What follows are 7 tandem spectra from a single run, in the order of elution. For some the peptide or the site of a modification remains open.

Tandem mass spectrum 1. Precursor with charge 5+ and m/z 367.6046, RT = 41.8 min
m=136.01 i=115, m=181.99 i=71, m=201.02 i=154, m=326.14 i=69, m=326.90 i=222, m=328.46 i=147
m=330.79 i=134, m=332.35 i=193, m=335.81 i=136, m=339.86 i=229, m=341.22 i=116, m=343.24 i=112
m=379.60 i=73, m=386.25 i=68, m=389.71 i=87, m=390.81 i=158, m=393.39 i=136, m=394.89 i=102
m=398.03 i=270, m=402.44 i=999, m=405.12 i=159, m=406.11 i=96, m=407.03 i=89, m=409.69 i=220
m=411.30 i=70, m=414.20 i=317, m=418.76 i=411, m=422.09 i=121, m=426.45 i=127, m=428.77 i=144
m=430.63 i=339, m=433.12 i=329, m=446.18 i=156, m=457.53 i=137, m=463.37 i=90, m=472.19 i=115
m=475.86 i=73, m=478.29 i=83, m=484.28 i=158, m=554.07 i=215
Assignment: DLRNTKYGKPHKLTY
Reliability: 0.85
Modified residues: none
Monoisotopic mass: 1832.9897 Da
Mass error: -1.7 ppm
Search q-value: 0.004
Residues the ladder does not order: D1-K6, G8-K9, P10-T14
Matched peaks:
m=136.01 i=115 "imm. Y", m=181.99 i=71 "y(1)", m=201.02 i=154 "a(2)", m=326.14 i=69 "?", m=326.90 i=222 "?", m=328.46 i=147 "?"
m=330.79 i=134 "?", m=332.35 i=193 "?", m=335.81 i=136 "?", m=339.86 i=229 "?", m=341.22 i=116 "?", m=343.24 i=112 "?"
m=379.60 i=73 "y(6)^2", m=386.25 i=68 "?", m=389.71 i=87 "?", m=390.81 i=158 "?", m=393.39 i=136 "?", m=394.89 i=102 "?"
m=398.03 i=270 "?", m=402.44 i=999 "?", m=405.12 i=159 "?", m=406.11 i=96 "?", m=407.03 i=89 "?", m=409.69 i=220 "?"
m=411.30 i=70 "?", m=414.20 i=317 "?", m=418.76 i=411 "?", m=422.09 i=121 "?", m=426.45 i=127 "?", m=428.77 i=144 "?"
m=430.63 i=339 "?", m=433.12 i=329 "?", m=446.18 i=156 "b(7)^2 or y(11)^3", m=457.53 i=137 "?", m=463.37 i=90 "?", m=472.19 i=115 "y(8)^2"
m=475.86 i=73 "?", m=478.29 i=83 "?", m=484.28 i=158 "?", m=554.07 i=215 "y(9)^2"

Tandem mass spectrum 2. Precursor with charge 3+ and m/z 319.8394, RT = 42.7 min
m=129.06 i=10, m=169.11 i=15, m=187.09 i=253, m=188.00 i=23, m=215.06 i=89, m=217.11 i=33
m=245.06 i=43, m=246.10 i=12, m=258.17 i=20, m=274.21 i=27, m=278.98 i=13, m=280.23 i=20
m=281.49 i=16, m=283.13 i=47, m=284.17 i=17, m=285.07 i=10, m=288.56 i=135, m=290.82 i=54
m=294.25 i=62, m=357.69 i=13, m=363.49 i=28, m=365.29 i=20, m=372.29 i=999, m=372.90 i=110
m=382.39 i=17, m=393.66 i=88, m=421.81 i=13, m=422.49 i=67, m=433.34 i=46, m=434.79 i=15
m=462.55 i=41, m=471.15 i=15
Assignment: DVYFGKTK
Reliability: 0.90
Modified residues: none
Monoisotopic mass: 956.4967 Da
Mass error: -0.4 ppm
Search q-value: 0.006
Residues the ladder does not order: D1-V2, G5-K8
Matched peaks:
m=129.06 i=10 "?", m=169.11 i=15 "?", m=187.09 i=253 "a(2)", m=188.00 i=23 "?", m=215.06 i=89 "b(2)", m=217.11 i=33 "y(4)^2"
m=245.06 i=43 "?", m=246.10 i=12 "?", m=258.17 i=20 "?", m=274.21 i=27 "?", m=278.98 i=13 "?", m=280.23 i=20 "?"
m=281.49 i=16 "?", m=283.13 i=47 "?", m=284.17 i=17 "?", m=285.07 i=10 "?", m=288.56 i=135 "?", m=290.82 i=54 "y(5)^2"
m=294.25 i=62 "?", m=357.69 i=13 "?", m=363.49 i=28 "?", m=365.29 i=20 "?", m=372.29 i=999 "y(6)^2", m=372.90 i=110 "?"
m=382.39 i=17 "?", m=393.66 i=88 "?", m=421.81 i=13 "?", m=422.49 i=67 "?", m=433.34 i=46 "y(4)", m=434.79 i=15 "?"
m=462.55 i=41 "?", m=471.15 i=15 "?"

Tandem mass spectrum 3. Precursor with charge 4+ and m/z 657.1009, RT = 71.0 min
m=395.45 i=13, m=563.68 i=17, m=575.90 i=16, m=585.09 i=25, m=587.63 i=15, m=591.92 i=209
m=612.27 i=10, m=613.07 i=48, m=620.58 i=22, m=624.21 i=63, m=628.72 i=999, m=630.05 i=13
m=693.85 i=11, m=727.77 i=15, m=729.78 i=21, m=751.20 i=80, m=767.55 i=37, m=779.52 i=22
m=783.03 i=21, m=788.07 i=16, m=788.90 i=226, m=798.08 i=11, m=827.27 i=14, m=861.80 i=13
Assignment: unassigned

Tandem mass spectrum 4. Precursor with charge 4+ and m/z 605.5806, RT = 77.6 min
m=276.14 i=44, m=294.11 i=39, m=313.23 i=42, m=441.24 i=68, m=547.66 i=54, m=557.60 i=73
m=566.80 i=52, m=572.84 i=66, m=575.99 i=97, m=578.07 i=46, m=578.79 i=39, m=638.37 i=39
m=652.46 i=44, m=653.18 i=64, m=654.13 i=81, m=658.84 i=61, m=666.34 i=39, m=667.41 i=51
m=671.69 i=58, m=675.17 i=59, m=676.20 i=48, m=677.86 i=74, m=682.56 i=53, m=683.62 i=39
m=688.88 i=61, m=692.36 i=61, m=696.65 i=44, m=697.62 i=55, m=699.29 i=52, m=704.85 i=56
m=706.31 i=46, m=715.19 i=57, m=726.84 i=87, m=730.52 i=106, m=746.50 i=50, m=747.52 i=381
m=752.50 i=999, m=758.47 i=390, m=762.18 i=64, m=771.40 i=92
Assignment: not identified

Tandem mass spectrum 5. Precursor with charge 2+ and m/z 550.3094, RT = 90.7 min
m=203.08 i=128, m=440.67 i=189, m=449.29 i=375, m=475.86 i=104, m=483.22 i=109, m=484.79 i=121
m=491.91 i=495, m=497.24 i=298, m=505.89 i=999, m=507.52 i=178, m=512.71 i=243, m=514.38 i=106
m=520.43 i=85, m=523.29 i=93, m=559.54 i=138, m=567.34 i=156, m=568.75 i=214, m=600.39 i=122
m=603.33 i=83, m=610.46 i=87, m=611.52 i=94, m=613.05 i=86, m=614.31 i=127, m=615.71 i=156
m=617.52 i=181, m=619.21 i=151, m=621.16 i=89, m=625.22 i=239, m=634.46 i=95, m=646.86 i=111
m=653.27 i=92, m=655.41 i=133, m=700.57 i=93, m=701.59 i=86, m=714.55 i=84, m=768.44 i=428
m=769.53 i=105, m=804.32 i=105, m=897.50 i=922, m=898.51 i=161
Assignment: no confident match

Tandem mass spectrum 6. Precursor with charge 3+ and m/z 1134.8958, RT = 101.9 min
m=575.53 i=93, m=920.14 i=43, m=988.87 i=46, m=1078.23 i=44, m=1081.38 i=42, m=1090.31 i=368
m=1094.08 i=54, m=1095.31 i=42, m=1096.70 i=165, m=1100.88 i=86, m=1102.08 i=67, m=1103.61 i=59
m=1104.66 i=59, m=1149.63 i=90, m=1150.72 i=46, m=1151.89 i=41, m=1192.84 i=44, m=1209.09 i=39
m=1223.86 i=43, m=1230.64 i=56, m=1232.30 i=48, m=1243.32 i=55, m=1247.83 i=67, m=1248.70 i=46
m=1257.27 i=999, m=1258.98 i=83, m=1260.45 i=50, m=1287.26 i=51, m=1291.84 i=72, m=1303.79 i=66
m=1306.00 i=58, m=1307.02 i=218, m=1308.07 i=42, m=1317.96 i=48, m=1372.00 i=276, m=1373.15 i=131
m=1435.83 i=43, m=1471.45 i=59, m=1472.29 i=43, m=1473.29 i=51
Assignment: no reliable match

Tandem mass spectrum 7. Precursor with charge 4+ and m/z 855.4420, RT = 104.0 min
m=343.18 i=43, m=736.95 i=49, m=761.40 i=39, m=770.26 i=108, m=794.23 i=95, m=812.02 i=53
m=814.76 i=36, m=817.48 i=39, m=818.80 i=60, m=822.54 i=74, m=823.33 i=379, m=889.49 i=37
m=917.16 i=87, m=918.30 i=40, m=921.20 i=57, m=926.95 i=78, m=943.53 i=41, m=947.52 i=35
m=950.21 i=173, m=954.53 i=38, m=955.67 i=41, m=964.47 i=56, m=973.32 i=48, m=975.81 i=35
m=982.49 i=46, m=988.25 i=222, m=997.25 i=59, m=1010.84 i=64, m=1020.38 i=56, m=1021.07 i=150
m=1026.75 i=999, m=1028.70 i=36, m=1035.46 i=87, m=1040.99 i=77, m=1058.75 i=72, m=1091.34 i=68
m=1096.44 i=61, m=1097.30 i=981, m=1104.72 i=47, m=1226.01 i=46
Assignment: DALC(+57.02)VVMRC(+57.02)YLEKPRTTIGWKGLVNDPNL
Reliability: 0.85
Modified residues: carbamidomethylation on C4 and carbamidomethylation on C9
Monoisotopic mass: 3417.7360 Da
Mass error: +0.9 ppm
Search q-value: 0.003
Residues the ladder does not order: D1-T16, T17-L23, N25-D26, P27-L29
Matched peaks:
m=343.18 i=43 "y(3)", m=736.95 i=49 "?", m=761.40 i=39 "a(7)", m=770.26 i=108 "?", m=794.23 i=95 "?", m=812.02 i=53 "?"
m=814.76 i=36 "?", m=817.48 i=39 "?", m=818.80 i=60 "?", m=822.54 i=74 "?", m=823.33 i=379 "y(8)-H2O", m=889.49 i=37 "?"
m=917.16 i=87 "b(23)^3", m=918.30 i=40 "?", m=921.20 i=57 "?", m=926.95 i=78 "?", m=943.53 i=41 "?", m=947.52 i=35 "?"
m=950.21 i=173 "b(24)^3", m=954.53 i=38 "?", m=955.67 i=41 "?", m=964.47 i=56 "?", m=973.32 i=48 "?", m=975.81 i=35 "?"
m=982.49 i=46 "?", m=988.25 i=222 "b(16)-H2O^2 or b(25)^3", m=997.25 i=59 "b(16)^2", m=1010.84 i=64 "?", m=1020.38 i=56 "?", m=1021.07 i=150 "?"
m=1026.75 i=999 "?", m=1028.70 i=36 "?", m=1035.46 i=87 "?", m=1040.99 i=77 "?", m=1058.75 i=72 "?", m=1091.34 i=68 "?"
m=1096.44 i=61 "?", m=1097.30 i=981 "?", m=1104.72 i=47 "?", m=1226.01 i=46 "?"

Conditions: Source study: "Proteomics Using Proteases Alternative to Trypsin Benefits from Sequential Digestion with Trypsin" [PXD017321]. organism=Schizosaccharomyces pombe OY26. Setup: LTQ Orbitrap Elite, CID. MS2 resolution: low (0.5 m/z tolerance).